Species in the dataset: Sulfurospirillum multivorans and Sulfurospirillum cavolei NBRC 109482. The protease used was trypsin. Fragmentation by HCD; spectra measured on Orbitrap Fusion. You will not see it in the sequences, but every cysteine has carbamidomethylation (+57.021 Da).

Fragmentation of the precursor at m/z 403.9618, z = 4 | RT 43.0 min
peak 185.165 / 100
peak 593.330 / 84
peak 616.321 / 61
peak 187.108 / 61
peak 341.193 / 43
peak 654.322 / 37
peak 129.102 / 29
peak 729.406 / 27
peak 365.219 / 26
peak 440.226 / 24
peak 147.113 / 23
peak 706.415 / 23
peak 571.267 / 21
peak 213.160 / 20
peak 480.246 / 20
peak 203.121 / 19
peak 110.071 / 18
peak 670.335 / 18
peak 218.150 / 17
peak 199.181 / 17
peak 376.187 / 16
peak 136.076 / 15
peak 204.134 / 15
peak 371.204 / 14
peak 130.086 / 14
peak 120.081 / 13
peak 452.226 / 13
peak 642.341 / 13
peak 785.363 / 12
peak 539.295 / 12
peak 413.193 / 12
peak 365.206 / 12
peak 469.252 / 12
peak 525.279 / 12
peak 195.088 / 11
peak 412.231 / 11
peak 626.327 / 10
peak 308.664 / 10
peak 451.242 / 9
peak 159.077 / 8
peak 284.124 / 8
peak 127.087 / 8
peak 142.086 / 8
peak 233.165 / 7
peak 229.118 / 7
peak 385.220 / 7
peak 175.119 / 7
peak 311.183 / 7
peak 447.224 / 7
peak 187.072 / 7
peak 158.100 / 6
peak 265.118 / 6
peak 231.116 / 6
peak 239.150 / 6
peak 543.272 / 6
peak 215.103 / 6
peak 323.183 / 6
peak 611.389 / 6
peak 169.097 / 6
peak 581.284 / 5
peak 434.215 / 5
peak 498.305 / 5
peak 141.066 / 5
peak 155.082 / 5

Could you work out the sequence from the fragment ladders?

Given a precursor m/z of 403.9618 and a charge of 4+, the neutral mass equals 1611.818 Da.

Start at 19.018 (water plus a proton) and follow the y series from the C-terminus:
y1 147.113: +128.095 = K
y2 204.134: +57.021 = G
y3 341.193: +137.059 = H
y4 469.252: +128.059 = Q
y5 616.321: +147.069 = F
y6 729.406: +113.085 = L/I
MH+ - last y ion: 883.42 = a stretch that the mass alone does not identify

The b-ion series, read from the N-terminus, with a start of 1.007 (one proton):
b2 215.103: +214.096 = a gap, perhaps D + V
b3 371.204: +156.101 = R
b5 525.279: +154.075 = a gap, perhaps G + P
b6 654.322: +129.043 = E
b7 785.363: +131.041 = M

Given the precursor mass, the b ion at 785.363 and the y ion at 729.406 break bonds that are 99.06 apart: V

Putting the steps together: {214.096}R{154.075}EMVLFQHGK. This is not a full sequence. L stands for leucine or isoleucine, which have the same mass.

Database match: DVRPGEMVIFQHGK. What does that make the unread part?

214.096 = DV (calculated 214.095)
154.075 = PG (calculated 154.074)
Its calculated mass is 1611.819 Da, and the precursor gives 1611.818.

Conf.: near certain, 99%
Fragment matches:
ion	m/z
imm H	110.07
imm F	120.08
y1-H2O	129.10
y1-NH3	130.09
y1	147.11
a2	187.11
y2	204.13
b2	215.10
int. PGE	284.12
y5^2	308.66
int. RPG	311.18
y3-H2O	323.18
y3	341.19
y6^2	365.21
b3	371.20
int. FQH	413.19
int. RPGE	440.23
y4-H2O	451.24
y4-NH3	452.23
y4	469.25
b5	525.28
y5	616.32
a6	626.33
b6	654.32
y6	729.41
b7	785.36